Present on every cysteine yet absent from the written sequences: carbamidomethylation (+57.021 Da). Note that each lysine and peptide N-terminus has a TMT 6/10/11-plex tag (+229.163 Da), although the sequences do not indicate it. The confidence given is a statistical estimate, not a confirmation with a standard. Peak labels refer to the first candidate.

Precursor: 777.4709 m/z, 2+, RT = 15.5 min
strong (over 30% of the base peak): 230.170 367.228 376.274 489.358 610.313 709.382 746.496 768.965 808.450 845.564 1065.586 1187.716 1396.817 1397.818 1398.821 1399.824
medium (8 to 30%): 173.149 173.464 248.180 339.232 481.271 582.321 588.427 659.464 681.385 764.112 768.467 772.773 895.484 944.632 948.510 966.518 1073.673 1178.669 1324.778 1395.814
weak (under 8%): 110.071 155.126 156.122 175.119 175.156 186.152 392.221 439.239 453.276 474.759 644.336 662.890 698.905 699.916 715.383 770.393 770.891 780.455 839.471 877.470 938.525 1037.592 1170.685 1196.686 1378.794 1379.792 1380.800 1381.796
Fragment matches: 376.274 y1 +K, 489.358 y2 +I, 588.427 y3 +V, 659.464 y4 +A, 746.496 y5 +S, 845.564 y6 +V, 944.632 y7 +V, 1073.673 y8 +E, 1187.716 y9 +N, 367.228 b1 +H, 481.271 b2 +N, 610.313 b3 +E, 709.382 b4 +V, 808.450 b5 +V, 895.484 b6 +S, 966.518 b7 +A, 1065.586 b8 +V, 1178.669 b9 +I, 1170.685 y9-NH3, 877.470 b6-H2O, 439.239 b6-H2O^2, 948.510 b7-H2O, 474.759 b7-H2O^2, 339.232 a1, 453.276 a2, 582.321 a3, 681.385 a4, 780.455 a5, 938.525 a7, 1037.592 a8, 768.467 precursor-H2O^2, 768.965 precursor-NH3^2, 110.071 imm. H, 230.170 intact tag
Candidate peptides:
1. HNEVVSAVIK, probability 0.99
Modifications: only the fixed ones; Formula: C64[13C]8H122N16[15N]2O19; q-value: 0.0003; From protein: Coatomer subunit beta' (CTHT_0037490, G0S7Y9); Location: 318-327; Organism: Chaetomium thermophilum; Measured neutral mass: 1552.927 Da

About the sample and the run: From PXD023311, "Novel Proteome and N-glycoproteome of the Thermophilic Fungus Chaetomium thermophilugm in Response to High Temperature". Sampled organism(s): Thermochaetoides thermophila. Sample details: strain: CGMCC 3.17990; material: mycelium; medium: CCM medium; time: 3 days growth; temperature: 30, 50 and 55 °C mixed in one TMT set; fraction: 8. Protein cleavage by trypsin. Instrument and fragmentation method: Q Exactive Plus, HCD.